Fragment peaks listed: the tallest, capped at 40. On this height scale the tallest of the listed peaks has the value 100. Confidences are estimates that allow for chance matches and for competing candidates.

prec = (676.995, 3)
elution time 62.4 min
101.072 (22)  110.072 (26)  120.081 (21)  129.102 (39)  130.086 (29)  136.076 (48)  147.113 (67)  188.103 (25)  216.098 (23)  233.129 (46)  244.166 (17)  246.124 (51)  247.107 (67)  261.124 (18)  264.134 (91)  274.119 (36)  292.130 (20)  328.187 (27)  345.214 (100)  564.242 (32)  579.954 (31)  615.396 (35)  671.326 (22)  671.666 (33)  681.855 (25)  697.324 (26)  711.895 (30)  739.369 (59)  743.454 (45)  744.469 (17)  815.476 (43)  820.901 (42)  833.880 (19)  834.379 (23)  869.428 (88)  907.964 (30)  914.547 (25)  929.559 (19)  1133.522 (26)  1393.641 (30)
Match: QYPYN[Deamidated]NLYLERGGDPTK (high)
Modifications: deamidation on N5 | Molecular formula: C91H133N23O30 | Matched intensity: 56% | Protein match: NADH dehydrogenase [ubiquinone] 1 beta subcomplex subunit 8, mitochondrial (Ndufb8, Q9D6J5) | Location: 160-176 | Organism: Mus musculus | Order not fixed by the main ion series: Q1-Y2, N6-D14, P15-T16
Annotation: a1 101.072, y1-H2O 129.102, y1-NH3 130.086, Imm-Y 136.076, y1 147.113, internal-YP-CO 233.129, internal-YP 261.124, a2 264.134, b2-H2O 274.119, b2 292.130, y3-NH3 328.187, y3 345.214, y15(3+) 579.954, y12(2+) 681.855, y13(2+) 739.369, y14(2+) 820.901, b14-H2O(2+) 833.880, b14-NH3(2+) 834.379, y15(2+) 869.428

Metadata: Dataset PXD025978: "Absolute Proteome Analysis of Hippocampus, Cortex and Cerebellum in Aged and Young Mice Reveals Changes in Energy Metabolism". The biological source of the sample is Mus musculus. The sample: strain: C57BL/10J; extract: SDS lysate, MED FASP LysC and trypsin digest. Protease: trypsin. Instrument = Q Exactive HF; fragmentation = HCD.